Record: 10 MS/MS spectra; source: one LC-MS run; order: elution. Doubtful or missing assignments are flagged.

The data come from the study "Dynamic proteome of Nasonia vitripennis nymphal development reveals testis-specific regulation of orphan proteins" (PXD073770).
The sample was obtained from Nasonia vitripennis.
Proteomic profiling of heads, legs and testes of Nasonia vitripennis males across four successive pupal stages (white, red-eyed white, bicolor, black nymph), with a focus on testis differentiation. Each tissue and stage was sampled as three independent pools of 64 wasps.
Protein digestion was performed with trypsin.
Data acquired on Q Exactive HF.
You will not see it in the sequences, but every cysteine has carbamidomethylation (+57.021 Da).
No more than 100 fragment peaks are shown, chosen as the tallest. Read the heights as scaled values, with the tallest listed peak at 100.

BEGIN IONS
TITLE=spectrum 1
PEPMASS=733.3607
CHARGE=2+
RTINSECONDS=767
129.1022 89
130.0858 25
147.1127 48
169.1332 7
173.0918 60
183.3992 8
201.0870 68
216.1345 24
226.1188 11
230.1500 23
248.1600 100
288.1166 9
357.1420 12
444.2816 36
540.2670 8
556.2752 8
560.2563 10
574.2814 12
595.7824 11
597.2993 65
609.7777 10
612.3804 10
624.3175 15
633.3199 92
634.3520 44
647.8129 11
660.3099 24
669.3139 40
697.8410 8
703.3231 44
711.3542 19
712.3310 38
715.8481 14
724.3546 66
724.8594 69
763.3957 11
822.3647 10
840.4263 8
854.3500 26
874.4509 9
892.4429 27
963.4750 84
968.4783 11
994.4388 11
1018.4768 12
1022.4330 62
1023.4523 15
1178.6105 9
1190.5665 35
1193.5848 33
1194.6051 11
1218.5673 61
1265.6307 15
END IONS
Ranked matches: {"AESSKAEEPAPVTK and a sodium ion in place of a proton (+21.982 Da), position not fixed by the fragments": "90%"}
Fragment ions: {"y1-H2O": 129.1022, "y1-NH3": 130.0858, "y1": 147.1127, "a2": 173.0918, "b2": 201.0870, "int(SK)": 216.1345, "y2-H2O": 230.1500, "y2": 248.1600, "b3": 288.1166, "b4-H2O": 357.1420, "y4": 444.2816, "b6-H2O": 556.2752, "b11(2+)": 560.2563, "b6": 574.2814, "b12(2+)": 609.7777, "y6": 612.3804, "y12-H2O(2+)": 624.3175, "y12(2+)": 633.3199, "b13(2+)": 660.3099, "y13(2+)": 697.8410, "b7": 703.3231, "prec-H2O(2+)": 724.3546, "prec-H2O(2+) M+1": 724.8594, "y7": 763.3957, "b8": 854.3500, "y8": 892.4429, "y9": 963.4750, "a10": 994.4388, "b10": 1022.4330, "y11": 1178.6105, "a12": 1190.5665, "b12": 1218.5673, "y12": 1265.6307}

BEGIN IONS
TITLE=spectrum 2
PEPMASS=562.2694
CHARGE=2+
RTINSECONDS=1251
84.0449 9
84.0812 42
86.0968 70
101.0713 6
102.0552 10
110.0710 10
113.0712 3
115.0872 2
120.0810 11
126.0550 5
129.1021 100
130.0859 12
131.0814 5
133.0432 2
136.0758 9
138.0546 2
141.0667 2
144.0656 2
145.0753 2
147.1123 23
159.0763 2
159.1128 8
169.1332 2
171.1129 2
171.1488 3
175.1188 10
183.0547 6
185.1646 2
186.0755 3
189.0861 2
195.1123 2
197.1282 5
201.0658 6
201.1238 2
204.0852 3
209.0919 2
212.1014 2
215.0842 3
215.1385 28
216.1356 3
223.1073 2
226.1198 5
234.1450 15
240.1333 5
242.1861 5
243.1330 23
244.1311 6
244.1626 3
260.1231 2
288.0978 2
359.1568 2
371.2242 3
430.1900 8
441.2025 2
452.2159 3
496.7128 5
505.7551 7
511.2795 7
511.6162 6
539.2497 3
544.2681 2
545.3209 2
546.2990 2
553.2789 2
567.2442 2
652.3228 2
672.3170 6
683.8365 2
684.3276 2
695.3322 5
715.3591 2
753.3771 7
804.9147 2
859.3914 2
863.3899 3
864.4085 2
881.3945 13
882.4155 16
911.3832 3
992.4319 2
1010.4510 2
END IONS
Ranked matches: {"IEADKDW(diox)SK": "90%"}
Monoisotopic mass: 1122.5193 Da | Error: +4.4 ppm | Residues the ladder does not order: A3-D4
Fragment ions: {"E-H2O immonium": 84.0449, "K-NH3 immonium": 84.0812, "L/I immonium": 86.0968, "E immonium": 102.0552, "y1-H2O": 129.1021, "y1-NH3": 130.0859, "y1": 147.1123, "a2": 215.1385, "y2-H2O": 216.1356, "y2": 234.1450, "b2": 243.1330, "int(DKD)": 359.1568, "int(ADKD)": 430.1900, "y7(2+)": 441.2025, "y3": 452.2159, "y8-H2O(2+)": 496.7128, "y4": 567.2442, "b6": 672.3170, "y5": 695.3322, "y7-H2O": 863.3899, "y7": 881.3945, "y8-H2O": 992.4319, "y8": 1010.4510}

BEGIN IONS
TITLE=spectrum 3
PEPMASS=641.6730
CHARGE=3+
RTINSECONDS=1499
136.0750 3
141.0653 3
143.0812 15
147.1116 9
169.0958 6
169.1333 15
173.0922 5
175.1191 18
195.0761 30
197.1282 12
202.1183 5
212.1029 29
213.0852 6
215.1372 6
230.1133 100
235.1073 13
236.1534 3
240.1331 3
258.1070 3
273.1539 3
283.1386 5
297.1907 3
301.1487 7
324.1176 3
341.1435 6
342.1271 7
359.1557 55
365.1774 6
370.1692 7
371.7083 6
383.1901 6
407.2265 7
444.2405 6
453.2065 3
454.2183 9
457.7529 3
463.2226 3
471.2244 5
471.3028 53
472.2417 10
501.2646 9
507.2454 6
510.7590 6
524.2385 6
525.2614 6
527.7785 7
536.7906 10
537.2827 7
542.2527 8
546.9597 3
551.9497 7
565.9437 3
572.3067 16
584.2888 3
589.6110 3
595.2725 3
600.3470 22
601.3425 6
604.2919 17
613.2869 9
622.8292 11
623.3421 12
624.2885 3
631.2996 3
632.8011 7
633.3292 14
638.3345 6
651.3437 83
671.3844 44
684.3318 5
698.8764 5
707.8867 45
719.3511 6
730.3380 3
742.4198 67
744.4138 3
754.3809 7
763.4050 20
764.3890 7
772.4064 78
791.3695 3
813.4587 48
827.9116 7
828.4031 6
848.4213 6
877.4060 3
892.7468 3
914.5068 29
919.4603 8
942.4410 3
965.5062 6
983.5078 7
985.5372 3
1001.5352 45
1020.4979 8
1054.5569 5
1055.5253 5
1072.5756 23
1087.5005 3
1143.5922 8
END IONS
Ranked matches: no reliable match

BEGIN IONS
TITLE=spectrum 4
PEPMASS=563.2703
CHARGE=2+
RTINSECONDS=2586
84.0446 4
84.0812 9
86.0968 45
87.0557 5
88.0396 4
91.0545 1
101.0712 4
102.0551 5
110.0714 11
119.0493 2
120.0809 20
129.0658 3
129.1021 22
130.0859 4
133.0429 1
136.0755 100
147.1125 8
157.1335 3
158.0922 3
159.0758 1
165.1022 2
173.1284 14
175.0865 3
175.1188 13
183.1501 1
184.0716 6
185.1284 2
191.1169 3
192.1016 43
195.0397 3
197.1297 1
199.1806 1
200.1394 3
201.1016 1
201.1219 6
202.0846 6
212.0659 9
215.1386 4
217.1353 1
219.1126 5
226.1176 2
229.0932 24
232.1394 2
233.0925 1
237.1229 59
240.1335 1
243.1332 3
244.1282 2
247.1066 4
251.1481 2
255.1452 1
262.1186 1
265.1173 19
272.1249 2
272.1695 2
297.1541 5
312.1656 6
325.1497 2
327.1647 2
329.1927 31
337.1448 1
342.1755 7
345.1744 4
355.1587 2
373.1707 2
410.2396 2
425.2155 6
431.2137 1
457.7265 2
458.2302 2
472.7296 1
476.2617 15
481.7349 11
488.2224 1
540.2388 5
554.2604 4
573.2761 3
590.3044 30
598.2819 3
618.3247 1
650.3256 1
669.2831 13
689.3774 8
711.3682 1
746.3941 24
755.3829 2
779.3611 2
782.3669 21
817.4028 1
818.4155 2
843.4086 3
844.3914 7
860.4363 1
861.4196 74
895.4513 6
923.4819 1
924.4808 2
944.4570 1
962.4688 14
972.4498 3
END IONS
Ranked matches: {"NNILEDSYR as its M+2 isotope": "90%"}
Monoisotopic mass: 1122.5306 Da | Residues the ladder does not order: S7-Y8
Fragment ions: {"E-H2O immonium": 84.0446, "L/I immonium": 86.0968, "a1": 87.0557, "D immonium": 88.0396, "E immonium": 102.0551, "Y immonium": 136.0755, "y1-NH3": 158.0922, "y1": 175.1188, "b2-NH3": 212.0659, "b2": 229.0932, "b3-NH3": 325.1497, "b3": 342.1755, "y3": 425.2155, "y4": 540.2388, "y5": 669.2831, "y6": 782.3669, "y7": 895.4513}

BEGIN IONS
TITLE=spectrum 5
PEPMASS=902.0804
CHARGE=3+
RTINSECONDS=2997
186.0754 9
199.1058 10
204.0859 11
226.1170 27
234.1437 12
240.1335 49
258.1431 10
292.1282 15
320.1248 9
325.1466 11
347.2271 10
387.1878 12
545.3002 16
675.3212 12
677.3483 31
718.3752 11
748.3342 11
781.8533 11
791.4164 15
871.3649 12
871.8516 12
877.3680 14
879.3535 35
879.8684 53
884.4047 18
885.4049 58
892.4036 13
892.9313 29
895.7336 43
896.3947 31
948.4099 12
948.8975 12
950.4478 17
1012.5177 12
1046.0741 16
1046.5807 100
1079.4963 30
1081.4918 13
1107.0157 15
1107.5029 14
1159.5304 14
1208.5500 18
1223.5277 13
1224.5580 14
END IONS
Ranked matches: {"EKETLAHHYEQEEECLTNDLSK as its M+1 isotope": "90%"}
Monoisotopic mass: 2702.2130 Da | Residues the ladder does not order: E1-K2, T4-E12, C15-L16, T17-D19, S21-K22
Fragment ions: {"y2": 234.1437, "b2-H2O": 240.1335, "b2": 258.1431, "y3": 347.2271, "b3": 387.1878, "b11-NH3(2+)": 675.3212, "y6": 677.3483, "b12(2+)": 748.3342, "b7-H2O": 791.4164, "b14(2+)": 877.3680, "prec-H2O(3+)": 895.7336, "b15-H2O(2+)": 948.4099, "b15-NH3(2+)": 948.8975, "y8": 950.4478, "y9": 1079.4963, "y10": 1208.5500, "y20(2+)": 1223.5277}

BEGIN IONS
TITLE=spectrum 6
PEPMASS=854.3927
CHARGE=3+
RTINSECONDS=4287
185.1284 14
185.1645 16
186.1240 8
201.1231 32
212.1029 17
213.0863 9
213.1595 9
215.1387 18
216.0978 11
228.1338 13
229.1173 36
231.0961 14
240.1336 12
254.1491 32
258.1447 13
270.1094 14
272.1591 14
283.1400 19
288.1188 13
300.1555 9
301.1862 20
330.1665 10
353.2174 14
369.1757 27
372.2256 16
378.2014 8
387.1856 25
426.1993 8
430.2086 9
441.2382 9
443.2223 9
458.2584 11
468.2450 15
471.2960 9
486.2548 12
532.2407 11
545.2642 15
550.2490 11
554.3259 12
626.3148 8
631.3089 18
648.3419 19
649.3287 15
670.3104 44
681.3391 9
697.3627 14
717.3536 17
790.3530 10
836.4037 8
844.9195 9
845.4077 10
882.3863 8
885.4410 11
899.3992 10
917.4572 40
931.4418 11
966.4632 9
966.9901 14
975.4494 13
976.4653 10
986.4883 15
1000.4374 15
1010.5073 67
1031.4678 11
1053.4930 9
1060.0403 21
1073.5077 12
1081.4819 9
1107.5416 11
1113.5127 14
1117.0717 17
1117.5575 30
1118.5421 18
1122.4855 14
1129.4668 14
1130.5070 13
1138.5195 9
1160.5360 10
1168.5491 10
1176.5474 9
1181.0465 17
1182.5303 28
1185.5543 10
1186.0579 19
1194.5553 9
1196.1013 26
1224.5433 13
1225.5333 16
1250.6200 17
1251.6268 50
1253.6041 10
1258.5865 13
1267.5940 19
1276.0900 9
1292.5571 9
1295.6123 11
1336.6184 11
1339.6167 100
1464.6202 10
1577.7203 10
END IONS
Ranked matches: {"LSTDSFFFKGEYMTGDQFYKK plus a sodium ion in place of a proton (+21.982 Da), site not determined": "40%"}
Fragment ions: {"b2": 201.1231, "y7(2+)": 443.2223, "y7": 885.4410, "y8": 986.4883, "y17-NH3(2+)": 1053.4930, "y18(2+)": 1130.5070, "y19(2+)": 1181.0465, "y20(2+)": 1224.5433, "y13-NH3": 1577.7203}

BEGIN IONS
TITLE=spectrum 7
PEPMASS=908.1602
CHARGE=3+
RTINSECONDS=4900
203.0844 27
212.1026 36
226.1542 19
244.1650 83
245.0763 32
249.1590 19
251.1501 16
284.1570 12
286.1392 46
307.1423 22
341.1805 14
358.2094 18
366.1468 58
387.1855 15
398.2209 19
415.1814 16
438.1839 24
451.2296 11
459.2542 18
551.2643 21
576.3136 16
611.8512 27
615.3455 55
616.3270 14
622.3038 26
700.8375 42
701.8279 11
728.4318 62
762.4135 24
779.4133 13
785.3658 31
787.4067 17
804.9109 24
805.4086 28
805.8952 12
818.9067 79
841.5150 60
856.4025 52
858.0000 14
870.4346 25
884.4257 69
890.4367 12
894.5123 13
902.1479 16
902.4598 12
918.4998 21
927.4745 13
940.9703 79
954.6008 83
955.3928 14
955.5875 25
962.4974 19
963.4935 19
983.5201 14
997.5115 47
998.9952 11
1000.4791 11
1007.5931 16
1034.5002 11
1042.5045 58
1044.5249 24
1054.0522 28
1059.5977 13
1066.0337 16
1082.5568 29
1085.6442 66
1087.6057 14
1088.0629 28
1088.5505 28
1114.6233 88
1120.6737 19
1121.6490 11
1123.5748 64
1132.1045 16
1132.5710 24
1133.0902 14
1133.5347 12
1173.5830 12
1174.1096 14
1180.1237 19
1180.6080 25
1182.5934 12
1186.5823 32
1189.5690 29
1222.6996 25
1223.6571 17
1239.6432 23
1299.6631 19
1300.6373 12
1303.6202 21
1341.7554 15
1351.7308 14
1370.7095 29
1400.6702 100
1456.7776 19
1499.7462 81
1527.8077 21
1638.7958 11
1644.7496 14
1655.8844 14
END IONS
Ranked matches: {"IGSTIARDEGWLAEHMLILGVTNPK as its M+1 isotope": "90%"}
Monoisotopic mass: 2720.4320 Da | Residues the ladder does not order: I1-W11, P24-K25
Fragment ions: {"int(NP)": 212.1026, "y2-H2O": 226.1542, "y2": 244.1650, "int(DE)": 245.0763, "b4-H2O": 341.1805, "y3": 358.2094, "int(LAEH)": 451.2296, "y4": 459.2542, "y11(2+)": 611.8512, "y6": 615.3455, "y7": 728.4318, "b15(2+)": 818.9067, "y8": 841.5150, "b16(2+)": 884.4257, "prec-NH3(3+)": 902.1479, "b17(2+)": 940.9703, "y9": 954.6008, "b18(2+)": 997.5115, "b19(2+)": 1054.0522, "b20(2+)": 1082.5568, "y10": 1085.6442, "b21-NH3(2+)": 1123.5748, "b21(2+)": 1132.1045, "b22-NH3(2+)": 1174.1096, "b11": 1186.5823, "y11": 1222.6996, "y22-H2O(2+)": 1223.6571, "b23(2+)": 1239.6432, "b12": 1299.6631, "y12": 1351.7308, "b13": 1370.7095, "b14": 1499.7462}

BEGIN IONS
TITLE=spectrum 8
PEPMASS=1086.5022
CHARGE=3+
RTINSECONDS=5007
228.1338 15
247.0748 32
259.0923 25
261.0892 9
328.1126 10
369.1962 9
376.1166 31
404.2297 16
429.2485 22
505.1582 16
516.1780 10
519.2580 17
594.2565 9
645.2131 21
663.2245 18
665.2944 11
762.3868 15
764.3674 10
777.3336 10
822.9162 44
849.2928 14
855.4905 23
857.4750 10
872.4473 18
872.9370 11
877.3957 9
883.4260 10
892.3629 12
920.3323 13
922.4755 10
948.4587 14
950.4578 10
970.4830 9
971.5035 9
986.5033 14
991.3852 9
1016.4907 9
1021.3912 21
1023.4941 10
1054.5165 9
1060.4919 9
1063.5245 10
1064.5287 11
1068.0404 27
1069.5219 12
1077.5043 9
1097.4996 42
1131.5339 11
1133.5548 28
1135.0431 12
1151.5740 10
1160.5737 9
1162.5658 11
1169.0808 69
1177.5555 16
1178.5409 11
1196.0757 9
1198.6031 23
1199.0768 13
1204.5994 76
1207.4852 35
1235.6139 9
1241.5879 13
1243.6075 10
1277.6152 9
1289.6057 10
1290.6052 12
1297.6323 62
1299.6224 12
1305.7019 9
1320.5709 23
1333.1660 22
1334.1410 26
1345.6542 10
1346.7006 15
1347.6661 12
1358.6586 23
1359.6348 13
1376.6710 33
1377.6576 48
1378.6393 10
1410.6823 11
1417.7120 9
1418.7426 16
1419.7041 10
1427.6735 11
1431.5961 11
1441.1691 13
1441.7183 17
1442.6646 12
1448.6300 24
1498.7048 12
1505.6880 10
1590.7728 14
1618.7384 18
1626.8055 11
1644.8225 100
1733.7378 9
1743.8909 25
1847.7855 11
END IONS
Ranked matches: {"DMEESAWAAMYEVVPEKLTQADKDDWAK as its M+1 isotope": "99%"}
Monoisotopic mass: 3255.4740 Da | Residues the ladder does not order: D1-M2, E12-V13, P15-E16, K17-L18, T19-Q20, K23-D24, W26-K28
Fragment ions: {"b2": 247.0748, "int(EE)": 259.0923, "int(ME)": 261.0892, "b3": 376.1166, "y3": 404.2297, "b4": 505.1582, "y4": 519.2580, "b6-H2O": 645.2131, "b6": 663.2245, "y6": 762.3868, "y14(2+)": 822.9162, "b7": 849.2928, "y15(2+)": 872.4473, "y7": 877.3957, "b8": 920.3323, "y8": 948.4587, "y17(2+)": 986.5033, "b9": 991.3852, "y18(2+)": 1068.0404, "y19(2+)": 1133.5548, "y20-NH3(2+)": 1160.5737, "y20(2+)": 1169.0808, "y10": 1177.5555, "y21-NH3(2+)": 1196.0757, "y21(2+)": 1204.5994, "y22(2+)": 1297.6323, "y23(2+)": 1333.1660, "y24(2+)": 1376.6710, "y12": 1418.7426, "y25(2+)": 1441.1691, "y26(2+)": 1505.6880, "y14-H2O": 1626.8055, "y14": 1644.8225, "y15": 1743.8909}

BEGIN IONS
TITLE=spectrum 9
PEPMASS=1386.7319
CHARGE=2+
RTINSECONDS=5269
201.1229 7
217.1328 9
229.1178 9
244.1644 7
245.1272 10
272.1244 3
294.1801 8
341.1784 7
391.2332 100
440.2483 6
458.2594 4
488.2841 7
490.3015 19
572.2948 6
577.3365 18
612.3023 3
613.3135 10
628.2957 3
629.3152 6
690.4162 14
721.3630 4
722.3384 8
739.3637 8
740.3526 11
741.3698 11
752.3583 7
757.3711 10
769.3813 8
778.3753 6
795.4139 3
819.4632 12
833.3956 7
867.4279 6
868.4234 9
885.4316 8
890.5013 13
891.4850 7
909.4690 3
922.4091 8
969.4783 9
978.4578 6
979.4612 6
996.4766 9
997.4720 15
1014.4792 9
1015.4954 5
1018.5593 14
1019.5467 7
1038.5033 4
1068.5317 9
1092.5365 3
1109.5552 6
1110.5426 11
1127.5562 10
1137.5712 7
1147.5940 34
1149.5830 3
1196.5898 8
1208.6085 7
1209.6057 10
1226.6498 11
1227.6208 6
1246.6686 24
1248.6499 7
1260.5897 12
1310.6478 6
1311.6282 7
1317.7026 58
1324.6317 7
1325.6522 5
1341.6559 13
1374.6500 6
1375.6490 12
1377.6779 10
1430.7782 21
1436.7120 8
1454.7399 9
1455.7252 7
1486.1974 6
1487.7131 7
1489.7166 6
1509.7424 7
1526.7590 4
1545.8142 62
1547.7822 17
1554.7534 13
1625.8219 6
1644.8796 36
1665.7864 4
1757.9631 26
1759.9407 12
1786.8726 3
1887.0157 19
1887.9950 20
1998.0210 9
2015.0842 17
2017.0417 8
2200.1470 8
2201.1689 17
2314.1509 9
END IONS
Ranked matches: {"LGSTVNGQQELVDIAVEQAELSVPFK as its M+1 isotope": "99%"}
Monoisotopic mass: 2770.4389 Da | Residues the ladder does not order: L1-V5, F25-K26
Fragment ions: {"int(TV)": 201.1229, "int(PF-CO)": 217.1328, "int(DI)": 229.1178, "int(PF)": 245.1272, "y2": 294.1801, "b4-H2O": 341.1784, "y3": 391.2332, "b5-H2O": 440.2483, "b5": 458.2594, "y4": 490.3015, "b6": 572.2948, "y5": 577.3365, "b7-NH3": 612.3023, "b7": 629.3152, "y6": 690.4162, "b8-H2O": 739.3637, "b8-NH3": 740.3526, "b8": 757.3711, "y7": 819.4632, "b9-H2O": 867.4279, "b9-NH3": 868.4234, "b9": 885.4316, "y8": 890.5013, "b10-H2O": 996.4766, "b10-NH3": 997.4720, "b10": 1014.4792, "y9": 1018.5593, "b11-H2O": 1109.5552, "b11-NH3": 1110.5426, "b11": 1127.5562, "y10": 1147.5940, "b12-H2O": 1208.6085, "b12-NH3": 1209.6057, "b12": 1226.6498, "y11": 1246.6686, "y23-H2O(2+)": 1248.6499, "y12": 1317.7026, "b13-NH3": 1324.6317, "b13": 1341.6559, "y13": 1430.7782, "b14-H2O": 1436.7120, "b14": 1454.7399, "y14": 1545.8142, "y15": 1644.8796, "y16": 1757.9631, "y17": 1887.0157, "y18-NH3": 1998.0210, "y18": 2015.0842, "y20": 2200.1470, "y21": 2314.1509}

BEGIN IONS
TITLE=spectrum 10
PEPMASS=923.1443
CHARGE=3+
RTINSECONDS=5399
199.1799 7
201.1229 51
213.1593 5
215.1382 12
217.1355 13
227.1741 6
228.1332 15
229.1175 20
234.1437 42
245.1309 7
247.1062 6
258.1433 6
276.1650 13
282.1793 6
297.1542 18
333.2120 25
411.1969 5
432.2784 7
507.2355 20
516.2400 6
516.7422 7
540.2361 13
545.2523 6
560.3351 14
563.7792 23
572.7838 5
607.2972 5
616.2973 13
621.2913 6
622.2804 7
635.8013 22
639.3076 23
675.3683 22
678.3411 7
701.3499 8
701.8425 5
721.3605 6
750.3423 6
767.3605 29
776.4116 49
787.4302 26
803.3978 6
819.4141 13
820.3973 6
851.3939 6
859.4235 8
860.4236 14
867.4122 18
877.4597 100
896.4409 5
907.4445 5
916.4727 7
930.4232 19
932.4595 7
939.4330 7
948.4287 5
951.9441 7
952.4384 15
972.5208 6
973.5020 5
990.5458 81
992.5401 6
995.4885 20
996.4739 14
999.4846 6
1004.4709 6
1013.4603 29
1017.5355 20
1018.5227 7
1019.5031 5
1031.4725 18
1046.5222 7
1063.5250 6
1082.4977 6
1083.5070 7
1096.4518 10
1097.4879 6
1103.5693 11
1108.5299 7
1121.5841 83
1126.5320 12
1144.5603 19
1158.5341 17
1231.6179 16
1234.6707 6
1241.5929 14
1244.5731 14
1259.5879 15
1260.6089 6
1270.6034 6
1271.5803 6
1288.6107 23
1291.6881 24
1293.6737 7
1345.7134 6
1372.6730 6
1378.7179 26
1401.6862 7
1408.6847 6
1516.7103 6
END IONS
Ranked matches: {"DIPAQNEVQYTLSGIM(ox)LTTDQVVSK as its M+1 isotope": "90%"}
Monoisotopic mass: 2765.3793 Da | Residues the ladder does not order: D1-I2, P3-N6, E7-V8, S13-G14, I15-M16, S24-K25
Fragment ions: {"a2": 201.1229, "int(TL)": 215.1382, "int(VQ)": 228.1332, "b2": 229.1175, "y2": 234.1437, "int(LSG)": 258.1433, "int(IPA)": 282.1793, "int(PAQ)": 297.1542, "y3": 333.2120, "int(PAQN)": 411.1969, "y4": 432.2784, "int(PAQNE)": 540.2361, "y5": 560.3351, "b6-H2O": 621.2913, "b6-NH3": 622.2804, "b6": 639.3076, "y6": 675.3683, "b7-H2O": 750.3423, "y7": 776.4116, "y8-NH3": 860.4236, "b8": 867.4122, "y8": 877.4597, "y9-H2O": 972.5208, "y9-NH3": 973.5020, "y9": 990.5458, "b9": 995.4885, "b10": 1158.5341, "b11-H2O": 1241.5929, "b11": 1259.5879, "b12": 1372.6730, "b14": 1516.7103}